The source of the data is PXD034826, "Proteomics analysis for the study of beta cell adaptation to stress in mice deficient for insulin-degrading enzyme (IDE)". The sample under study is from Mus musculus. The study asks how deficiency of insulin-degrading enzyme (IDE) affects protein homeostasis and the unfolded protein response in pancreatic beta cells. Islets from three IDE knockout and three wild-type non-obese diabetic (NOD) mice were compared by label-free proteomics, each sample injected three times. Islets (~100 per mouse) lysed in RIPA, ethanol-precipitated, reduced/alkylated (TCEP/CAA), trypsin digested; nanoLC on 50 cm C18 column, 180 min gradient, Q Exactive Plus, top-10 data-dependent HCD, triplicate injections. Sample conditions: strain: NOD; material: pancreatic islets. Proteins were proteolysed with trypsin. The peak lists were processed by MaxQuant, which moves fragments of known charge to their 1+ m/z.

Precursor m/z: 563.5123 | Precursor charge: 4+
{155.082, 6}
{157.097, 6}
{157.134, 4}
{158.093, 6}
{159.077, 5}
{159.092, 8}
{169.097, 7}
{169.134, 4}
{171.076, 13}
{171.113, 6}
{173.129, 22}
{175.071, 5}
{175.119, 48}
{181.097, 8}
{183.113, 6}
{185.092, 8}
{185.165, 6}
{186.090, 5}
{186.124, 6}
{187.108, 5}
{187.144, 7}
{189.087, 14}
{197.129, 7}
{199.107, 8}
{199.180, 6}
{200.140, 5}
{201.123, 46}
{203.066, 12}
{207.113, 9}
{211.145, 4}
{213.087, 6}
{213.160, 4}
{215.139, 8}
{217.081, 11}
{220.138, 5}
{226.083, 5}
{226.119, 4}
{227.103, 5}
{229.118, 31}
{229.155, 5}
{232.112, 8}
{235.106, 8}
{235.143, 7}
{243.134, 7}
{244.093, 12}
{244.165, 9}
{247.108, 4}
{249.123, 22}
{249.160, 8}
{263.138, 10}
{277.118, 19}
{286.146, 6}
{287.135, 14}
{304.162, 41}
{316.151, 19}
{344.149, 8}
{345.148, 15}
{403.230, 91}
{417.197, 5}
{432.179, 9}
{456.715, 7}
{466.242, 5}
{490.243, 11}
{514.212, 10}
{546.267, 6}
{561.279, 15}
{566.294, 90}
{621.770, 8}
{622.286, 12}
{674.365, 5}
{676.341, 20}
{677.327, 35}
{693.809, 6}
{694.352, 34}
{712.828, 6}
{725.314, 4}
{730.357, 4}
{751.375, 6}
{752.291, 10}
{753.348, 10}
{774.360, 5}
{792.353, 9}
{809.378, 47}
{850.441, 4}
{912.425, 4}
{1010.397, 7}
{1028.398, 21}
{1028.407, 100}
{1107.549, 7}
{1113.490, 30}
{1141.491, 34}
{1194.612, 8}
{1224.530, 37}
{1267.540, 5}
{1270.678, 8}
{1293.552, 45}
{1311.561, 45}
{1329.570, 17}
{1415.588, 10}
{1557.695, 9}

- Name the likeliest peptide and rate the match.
  FQ[Deamidated]SSHHSTDITSLDQYVER, confident

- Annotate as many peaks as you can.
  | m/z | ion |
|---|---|
| 158.093 | y_1-NH3 |
| 171.076 | internal ST-H2O |
| 173.129 | internal SL-CO |
| 175.071 | internal SS |
| 175.119 | y_1 |
| 183.113 | internal SL-H2O |
| 187.144 | internal IT-CO |
| 189.087 | internal ST |
| 197.129 | internal IT-H2O |
| 201.123 | internal SL |
| 215.139 | internal IT |
| 217.081 | internal Q[Deamidated]S |
| 229.118 | internal DI |
| 235.143 | internal YV-CO |
| 244.093 | internal DQ |
| 249.123 | a_2 |
| 263.138 | internal YV |
| 277.118 | b_2 |
| 287.135 | y_2-NH3 |
| 304.162 | y_2 |
| 316.151 | internal SLD |
| 403.230 | y_3 |
| 417.197 | internal STDI |
| 566.294 | y_4 |
| 621.770 | b_11(2+) |
| 676.341 | y_5-H2O |
| 677.327 | y_5-NH3 |
| 694.352 | y_5 |
| 712.828 | b_13-H2O(2+) |
| 792.353 | y_6-NH3 |
| 809.378 | y_6 |
| 1010.397 | b_9-H2O |
| 1028.407 | b_9 |
| 1113.490 | a_10 |
| 1141.491 | b_10 |
| 1224.530 | b_11-H2O |
| 1311.561 | b_12-H2O |
| 1329.570 | b_12 |
| 1557.695 | b_14 |

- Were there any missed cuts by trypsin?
  No site was missed.

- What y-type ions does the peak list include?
  y1, y2, y3, y4, y5 and y6.

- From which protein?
  Endoplasmin (Hsp90b1, P08113), residues 512 to 530.